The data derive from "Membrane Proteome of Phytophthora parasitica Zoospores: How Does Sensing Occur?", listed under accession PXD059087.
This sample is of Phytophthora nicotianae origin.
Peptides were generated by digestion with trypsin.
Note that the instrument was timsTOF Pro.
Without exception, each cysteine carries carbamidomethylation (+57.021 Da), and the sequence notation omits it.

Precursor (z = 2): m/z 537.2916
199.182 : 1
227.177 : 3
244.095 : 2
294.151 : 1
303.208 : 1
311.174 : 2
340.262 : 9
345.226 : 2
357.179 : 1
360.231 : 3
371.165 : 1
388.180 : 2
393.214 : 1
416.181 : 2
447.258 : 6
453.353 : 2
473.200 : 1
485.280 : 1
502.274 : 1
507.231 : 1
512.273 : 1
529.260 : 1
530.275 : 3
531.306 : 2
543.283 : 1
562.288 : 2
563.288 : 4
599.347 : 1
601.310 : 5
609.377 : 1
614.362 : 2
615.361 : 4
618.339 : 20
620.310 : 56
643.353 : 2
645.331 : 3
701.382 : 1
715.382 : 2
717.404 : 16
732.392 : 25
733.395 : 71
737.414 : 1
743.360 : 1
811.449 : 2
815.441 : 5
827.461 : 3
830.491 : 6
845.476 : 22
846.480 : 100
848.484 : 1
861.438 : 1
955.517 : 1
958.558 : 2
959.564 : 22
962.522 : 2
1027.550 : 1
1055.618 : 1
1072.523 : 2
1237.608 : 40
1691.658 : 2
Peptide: ENLVSWGIR (confidence 0.90)
PTMs: none | Calculated monoisotopic mass: 1072.5665 Da | Mass error: +2.0 ppm | Share of listed intensity explained: 11% | Cleavages seen: 5 of 8
Peak assignments: 618.339 y5; 717.404 y6; 830.491 y7; 601.310 y5-NH3; 345.226 y3; 244.095 b2; 531.306 y4; 543.283 b5; 357.179 b3